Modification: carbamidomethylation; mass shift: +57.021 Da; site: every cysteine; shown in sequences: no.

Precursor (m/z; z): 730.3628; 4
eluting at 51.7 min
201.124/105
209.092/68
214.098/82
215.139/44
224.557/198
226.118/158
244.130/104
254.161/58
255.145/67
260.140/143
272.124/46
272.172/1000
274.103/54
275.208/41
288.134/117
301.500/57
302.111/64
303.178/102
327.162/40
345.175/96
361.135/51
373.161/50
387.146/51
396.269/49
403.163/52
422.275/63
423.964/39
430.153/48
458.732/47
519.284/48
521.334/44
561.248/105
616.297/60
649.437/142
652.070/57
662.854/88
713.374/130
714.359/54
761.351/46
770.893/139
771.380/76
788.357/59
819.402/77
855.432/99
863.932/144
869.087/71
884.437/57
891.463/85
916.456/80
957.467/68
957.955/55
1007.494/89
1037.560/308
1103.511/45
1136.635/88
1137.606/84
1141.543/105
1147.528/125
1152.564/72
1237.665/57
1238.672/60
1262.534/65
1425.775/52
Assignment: SSSGELSGTVTWWDTSTVGSEDKVFKK
Confidence: 90%
Monoisotopic mass: 2917.3981 Da
Share of listed intensity explained: 36%
Backbone bonds with an ion: 12 of 26
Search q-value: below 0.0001
Precursor neutral mass: 2917.422 Da
Residues whose order the peaks leave open: S1-L6, S7-V10, T11-W12, G19-D22, K23-V24
Labelled peaks:
226.118 → internal VGS-H2O
244.130 → internal VGS
274.103 → internal SGE
275.208 → y2
345.175 → internal SGTV
361.135 → internal SSGE
422.275 → y3
430.153 → b5-H2O
519.284 → y9(2+)
561.248 → b6
649.437 → y5
662.854 → y12(2+)
713.374 → y13(2+)
770.893 → y14(2+)
855.432 → y15-NH3(2+)
863.932 → y15(2+)
1007.494 → y17(2+)
1037.560 → y9
1136.635 → y10
1237.665 → y11
1238.672 → y11 isotope
1425.775 → y13

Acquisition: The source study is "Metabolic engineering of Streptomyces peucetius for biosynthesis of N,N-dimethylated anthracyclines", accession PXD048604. The origin of the sample is Streptomyces peucetius subsp. caesius. Proteolytic enzyme: trypsin. Acquired on Q Exactive HF with HCD.